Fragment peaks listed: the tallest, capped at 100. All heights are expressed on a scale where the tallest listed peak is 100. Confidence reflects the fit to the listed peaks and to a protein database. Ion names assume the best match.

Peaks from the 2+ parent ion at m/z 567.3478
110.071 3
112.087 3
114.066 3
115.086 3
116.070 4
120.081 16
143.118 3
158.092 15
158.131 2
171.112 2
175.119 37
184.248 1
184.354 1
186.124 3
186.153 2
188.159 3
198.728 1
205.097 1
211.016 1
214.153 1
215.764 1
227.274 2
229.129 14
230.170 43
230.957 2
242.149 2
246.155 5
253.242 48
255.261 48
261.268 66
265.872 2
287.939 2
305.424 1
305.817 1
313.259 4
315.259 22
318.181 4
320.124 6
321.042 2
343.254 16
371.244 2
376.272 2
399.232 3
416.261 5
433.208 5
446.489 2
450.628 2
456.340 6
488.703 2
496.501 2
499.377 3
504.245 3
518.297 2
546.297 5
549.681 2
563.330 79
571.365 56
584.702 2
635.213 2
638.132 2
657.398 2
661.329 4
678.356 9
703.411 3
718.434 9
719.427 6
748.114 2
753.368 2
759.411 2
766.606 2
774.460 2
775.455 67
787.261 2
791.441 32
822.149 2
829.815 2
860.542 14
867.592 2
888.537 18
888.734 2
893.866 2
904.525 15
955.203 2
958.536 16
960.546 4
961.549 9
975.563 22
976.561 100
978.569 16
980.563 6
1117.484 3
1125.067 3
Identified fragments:
ion	m/z
y5	563.33
b5	775.46
b3	571.37
intact tag	230.17
y1	175.12
y7	791.44
a1	315.26
b6	888.54
b1	343.25
imm. F	120.08
y1-NH3	158.09
y2-NH3	229.13
a6	860.54
y6	678.36
b4	718.43
DFG internal	320.12
b2	456.34
y2	246.16
y5-NH3	546.30
LDFG internal	433.21
y4	416.26
FGL internal	318.18
y6-NH3	661.33
imm. R-NH3	112.09
GL-CO internal	143.12
y4-NH3	399.23
GLA internal	242.15
GL internal	171.11
FG internal	205.10
Candidate peptides:
  (tmt)-ILDFGLAR: almost certain
Modified residues: a TMT 6/10/11-plex tag on the N-terminus
Chemical formula: C50[13C]4H89N12[15N]O13
Calculated mass: 1132.6807 Da
Intensity explained: 52%
Backbone bonds with an ion: 7 of 7

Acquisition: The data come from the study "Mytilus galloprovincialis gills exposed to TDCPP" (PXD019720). The sample material stems from Mytilus galloprovincialis. Peptides were produced with trypsin as the protease. Which instrument? LTQ Orbitrap Elite.